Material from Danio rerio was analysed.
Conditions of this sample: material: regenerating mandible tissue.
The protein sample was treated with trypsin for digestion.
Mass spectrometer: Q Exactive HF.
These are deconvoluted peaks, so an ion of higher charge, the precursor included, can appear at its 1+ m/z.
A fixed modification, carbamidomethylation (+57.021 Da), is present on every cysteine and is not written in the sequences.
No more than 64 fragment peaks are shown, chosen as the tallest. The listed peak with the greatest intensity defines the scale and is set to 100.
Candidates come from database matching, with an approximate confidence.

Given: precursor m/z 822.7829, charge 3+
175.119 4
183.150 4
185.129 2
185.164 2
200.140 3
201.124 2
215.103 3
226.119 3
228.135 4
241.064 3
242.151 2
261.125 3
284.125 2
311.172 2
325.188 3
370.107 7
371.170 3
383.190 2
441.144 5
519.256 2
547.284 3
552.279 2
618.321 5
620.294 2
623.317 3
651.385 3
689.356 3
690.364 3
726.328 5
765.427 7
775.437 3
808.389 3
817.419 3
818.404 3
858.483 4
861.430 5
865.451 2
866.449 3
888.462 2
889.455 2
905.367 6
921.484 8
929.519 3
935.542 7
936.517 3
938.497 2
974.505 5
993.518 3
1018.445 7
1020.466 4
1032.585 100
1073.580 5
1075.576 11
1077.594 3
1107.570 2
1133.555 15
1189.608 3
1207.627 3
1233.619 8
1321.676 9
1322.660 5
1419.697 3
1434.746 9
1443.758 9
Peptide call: VDSVLLTHAGVDNLPGINSLLYR [0.90]
Modifications: none
Chemical formula: C110H180N30O34
Mass error: -0.4 ppm
Bonds covered: 8 of 22
Protein match: Microtubule-associated protein 1S (map1sa, A0A8M9PDQ3)
Residues: 295-317
Peak identities:
mz,ion
175.119,y1
200.140,internal NL-CO
201.124,internal SL
215.103,b2
228.135,internal NL
284.125,b3-H2O
325.188,internal NLP
383.190,b4-H2O
651.385,y5
765.427,y6
936.517,b9
1032.585,y9
1207.627,b12
1321.676,b13